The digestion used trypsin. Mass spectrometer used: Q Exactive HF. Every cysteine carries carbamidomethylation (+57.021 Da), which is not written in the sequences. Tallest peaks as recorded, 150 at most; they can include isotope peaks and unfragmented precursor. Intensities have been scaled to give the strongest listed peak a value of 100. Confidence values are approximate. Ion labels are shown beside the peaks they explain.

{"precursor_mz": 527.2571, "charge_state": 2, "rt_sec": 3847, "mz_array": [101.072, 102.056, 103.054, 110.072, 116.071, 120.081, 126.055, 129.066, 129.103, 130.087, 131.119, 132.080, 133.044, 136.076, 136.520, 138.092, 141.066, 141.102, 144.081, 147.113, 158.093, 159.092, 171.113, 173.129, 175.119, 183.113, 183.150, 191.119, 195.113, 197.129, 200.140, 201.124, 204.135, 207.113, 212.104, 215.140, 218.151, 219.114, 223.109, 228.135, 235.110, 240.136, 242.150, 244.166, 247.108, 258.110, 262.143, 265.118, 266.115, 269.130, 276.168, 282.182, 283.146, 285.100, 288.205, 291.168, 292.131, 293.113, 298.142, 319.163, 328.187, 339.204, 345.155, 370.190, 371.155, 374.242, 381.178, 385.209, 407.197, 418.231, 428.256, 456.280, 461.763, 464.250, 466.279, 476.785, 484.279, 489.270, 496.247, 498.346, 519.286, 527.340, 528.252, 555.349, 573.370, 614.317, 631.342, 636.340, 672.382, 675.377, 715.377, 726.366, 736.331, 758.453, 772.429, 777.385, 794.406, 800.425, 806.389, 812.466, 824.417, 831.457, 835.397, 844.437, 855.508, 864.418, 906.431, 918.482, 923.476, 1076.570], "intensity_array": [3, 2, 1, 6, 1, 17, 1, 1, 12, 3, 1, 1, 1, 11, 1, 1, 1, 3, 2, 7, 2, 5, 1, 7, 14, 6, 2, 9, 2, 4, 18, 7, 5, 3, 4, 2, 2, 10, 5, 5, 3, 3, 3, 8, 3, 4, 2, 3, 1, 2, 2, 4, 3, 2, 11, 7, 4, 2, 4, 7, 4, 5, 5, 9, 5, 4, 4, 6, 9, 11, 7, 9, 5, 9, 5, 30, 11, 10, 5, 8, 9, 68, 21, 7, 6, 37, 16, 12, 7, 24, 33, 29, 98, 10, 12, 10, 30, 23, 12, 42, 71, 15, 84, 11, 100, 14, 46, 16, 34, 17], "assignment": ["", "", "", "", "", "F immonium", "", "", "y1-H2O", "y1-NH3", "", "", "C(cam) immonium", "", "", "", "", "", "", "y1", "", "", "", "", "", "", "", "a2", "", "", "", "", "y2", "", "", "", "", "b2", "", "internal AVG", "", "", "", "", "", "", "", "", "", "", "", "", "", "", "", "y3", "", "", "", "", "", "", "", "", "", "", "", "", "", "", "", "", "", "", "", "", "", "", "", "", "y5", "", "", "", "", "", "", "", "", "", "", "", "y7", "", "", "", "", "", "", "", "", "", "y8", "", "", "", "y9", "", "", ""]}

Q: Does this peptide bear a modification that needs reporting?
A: None to report.

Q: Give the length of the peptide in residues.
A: Number of residues: 10.

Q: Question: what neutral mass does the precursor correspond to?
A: It is 1052.500 Da, since (m/z − 1.00728) × 2 gives that value.

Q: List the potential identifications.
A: FAVGCLDSGK, very high
Likely interfering peptide: VKEVVVEYEQLNK, charge 3, m/z 526.29; its peaks: 374.24 y3, 456.28 b4, 555.35 b5, 631.34 y5, 794.41 y6